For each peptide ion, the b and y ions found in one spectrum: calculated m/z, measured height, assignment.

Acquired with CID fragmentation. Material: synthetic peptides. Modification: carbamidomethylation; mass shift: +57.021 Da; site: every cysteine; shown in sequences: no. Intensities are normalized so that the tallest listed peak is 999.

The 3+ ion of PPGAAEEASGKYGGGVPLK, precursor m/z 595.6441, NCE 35
228.663: 30 (y4(2+)), 252.134: 45 (b3), 260.197: 45 (y2), 285.684: 30 (y6(2+)), 323.171: 30 (b4), 357.250: 358 (y3), 394.208: 89 (b5), 395.727: 89 (y8(2+))
456.318: 60 (y4), 459.774: 75 (y9(2+)), 488.285: 149 (y10(2+)), 498.243: 89 (b11(2+)), 513.340: 149 (y5), 523.251: 313 (b6), 531.801: 433 (y11(2+)), 567.319: 999 (y12(2+))
570.361: 522 (y6), 579.775: 641 (b12(2+)), 608.286: 89 (b13(2+)), 627.382: 537 (y7), 631.841: 89 (y13(2+)), 652.294: 388 (b7), 665.307: 104 (b15(2+)), 696.362: 149 (y14(2+))
714.841: 298 (b16(2+)), 723.331: 209 (b8), 731.880: 134 (y15(2+)), 763.368: 89 (b17(2+)), 767.399: 134 (y16(2+)), 790.446: 746 (y8), 795.910: 433 (y17(2+)), 810.363: 283 (b9)
819.910: 552 (b18(2+)), 844.436: 925 (y18(2+)), 867.384: 194 (b10), 918.541: 60 (y9), 975.562: 45 (y10), 995.479: 179 (b11), 1062.594: 60 (y11), 1133.631: 30 (y12)

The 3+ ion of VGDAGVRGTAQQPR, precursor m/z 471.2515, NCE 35
157.097: 60 (b2), 175.119: 20 (y1), 272.124: 160 (b3), 328.180: 20 (b7(2+)), 343.161: 90 (b4), 350.690: 10 (y6(2+)), 356.690: 10 (b8(2+)), 379.201: 20 (y7(2+))
400.183: 70 (b5), 407.214: 30 (b9(2+)), 442.733: 70 (b10(2+)), 457.252: 120 (y8(2+)), 499.251: 20 (b6), 506.786: 160 (y9(2+)), 528.289: 60 (y4), 535.297: 509 (y10(2+))
570.791: 370 (b12(2+)), 599.326: 50 (y5), 619.318: 80 (b13(2+)), 628.329: 799 (y12(2+)), 655.352: 20 (b7), 656.839: 999 (y13(2+)), 757.395: 20 (y7)

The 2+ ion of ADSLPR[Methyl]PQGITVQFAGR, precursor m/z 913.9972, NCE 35
578.305: 20 (y5), 587.322: 10 (y11(2+)), 654.357: 10 (b6), 720.907: 30 (y13(2+)), 777.449: 10 (y14(2+)), 778.421: 20 (y7), 820.965: 999 (y15(2+)), 878.479: 10 (y16(2+))
891.505: 10 (y8), 948.526: 20 (y9), 1049.574: 10 (b10), 1173.637: 150 (y11), 1249.690: 20 (b12), 1377.749: 20 (b13), 1652.875: 20 (b16)

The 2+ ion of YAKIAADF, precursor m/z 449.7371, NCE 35
166.086: 509 (y1), 235.108: 340 (b2), 274.166: 10 (b5(2+)), 281.113: 420 (y2), 352.150: 140 (y3), 363.203: 60 (b3), 367.198: 330 (b7(2+)), 423.187: 70 (y4)
476.287: 90 (b4), 536.271: 90 (y5), 547.324: 260 (b5), 618.361: 440 (b6), 664.366: 809 (y6), 733.388: 999 (b7), 735.404: 150 (y7)

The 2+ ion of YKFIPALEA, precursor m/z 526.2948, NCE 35
219.098: 40 (y2), 292.166: 40 (b2), 332.182: 20 (y3), 403.219: 40 (y4), 417.250: 130 (b7(2+)), 439.234: 20 (b3), 481.771: 490 (b8(2+)), 500.271: 999 (y5)
552.318: 839 (b4), 613.356: 20 (y6), 649.371: 30 (b5), 720.408: 40 (b6), 760.424: 50 (y7), 833.492: 200 (b7), 962.535: 40 (b8)

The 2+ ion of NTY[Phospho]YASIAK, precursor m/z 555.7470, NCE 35
216.098: 270 (b2), 218.150: 70 (y2), 331.234: 100 (y3), 418.266: 210 (y4), 459.128: 120 (b3), 489.303: 150 (y5), 498.726: 480 (y8(2+)), 622.191: 40 (b4)
652.366: 390 (y6), 693.228: 80 (b5), 780.260: 30 (b6), 893.344: 20 (b7), 895.396: 999 (y7), 964.381: 40 (b8), 996.444: 20 (y8)

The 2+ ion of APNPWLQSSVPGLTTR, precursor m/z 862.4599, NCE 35
377.214: 50 (y3), 547.320: 30 (y5), 566.272: 30 (b5), 644.373: 999 (y6), 679.356: 100 (b6), 721.394: 350 (y13(2+)), 743.441: 120 (y7), 778.415: 120 (y14(2+))
807.415: 100 (b7), 826.941: 60 (y15(2+)), 830.473: 140 (y8), 894.447: 50 (b8), 917.505: 300 (y9), 981.479: 30 (b9), 1045.564: 390 (y10), 1080.547: 200 (b10)
1158.648: 170 (y11), 1344.727: 30 (y12), 1347.706: 40 (b13), 1441.780: 170 (y13), 1549.801: 20 (b15), 1555.823: 20 (y14)